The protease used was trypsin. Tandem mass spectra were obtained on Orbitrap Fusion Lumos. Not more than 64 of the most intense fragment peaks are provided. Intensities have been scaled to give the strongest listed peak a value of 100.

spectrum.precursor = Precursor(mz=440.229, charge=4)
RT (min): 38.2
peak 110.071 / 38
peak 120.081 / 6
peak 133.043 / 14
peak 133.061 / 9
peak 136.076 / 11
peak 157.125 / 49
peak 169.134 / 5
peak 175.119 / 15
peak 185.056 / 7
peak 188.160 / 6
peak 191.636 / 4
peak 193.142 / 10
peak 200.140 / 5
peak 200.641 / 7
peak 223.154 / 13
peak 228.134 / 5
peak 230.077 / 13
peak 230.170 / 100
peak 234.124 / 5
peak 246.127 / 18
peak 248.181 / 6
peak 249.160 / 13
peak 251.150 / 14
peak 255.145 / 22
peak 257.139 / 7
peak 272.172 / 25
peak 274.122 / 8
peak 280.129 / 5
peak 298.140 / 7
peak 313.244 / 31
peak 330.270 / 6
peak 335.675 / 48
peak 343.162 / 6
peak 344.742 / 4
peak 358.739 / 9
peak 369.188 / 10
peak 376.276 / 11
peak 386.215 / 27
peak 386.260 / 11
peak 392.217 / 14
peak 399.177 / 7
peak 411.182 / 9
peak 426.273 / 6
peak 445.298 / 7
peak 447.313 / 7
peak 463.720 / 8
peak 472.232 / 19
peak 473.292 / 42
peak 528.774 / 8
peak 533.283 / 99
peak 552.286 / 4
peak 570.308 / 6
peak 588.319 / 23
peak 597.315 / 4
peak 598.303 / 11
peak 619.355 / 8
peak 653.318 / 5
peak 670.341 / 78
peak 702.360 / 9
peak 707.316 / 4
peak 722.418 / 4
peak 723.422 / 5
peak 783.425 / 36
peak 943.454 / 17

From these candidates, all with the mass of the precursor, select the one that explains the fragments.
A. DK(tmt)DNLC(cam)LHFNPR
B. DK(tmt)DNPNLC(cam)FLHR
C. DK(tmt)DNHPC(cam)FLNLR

Candidate A. Matched fragment ions of the b and y series: 14 for A, 5 for B and 5 for C.

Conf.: secure, 99%
Ions assigned:
175.119: y1
272.172: y2
386.215: y3
533.283: y4
670.341: y5
335.675: y5²⁺
783.425: y6
392.217: y6²⁺
943.454: y7
472.232: y7²⁺
528.774: y8²⁺
473.292: b2
588.319: b3
702.360: b4
255.145: y2-NH3
369.188: y3-NH3
653.318: y5-NH3
463.720: y7-NH3²⁺
570.308: b3-H2O
445.298: a2
200.140: internal NL-CO
223.154: internal LH-CO
228.134: internal NL
230.077: internal DN
246.127: internal LC(cam)-CO
251.150: internal LH
274.122: internal LC(cam)
343.162: internal DNL
399.177: internal HFN
411.182: internal C(cam)LH
110.071: imm H
120.081: imm F
133.043: imm C(cam)
230.170: tag ion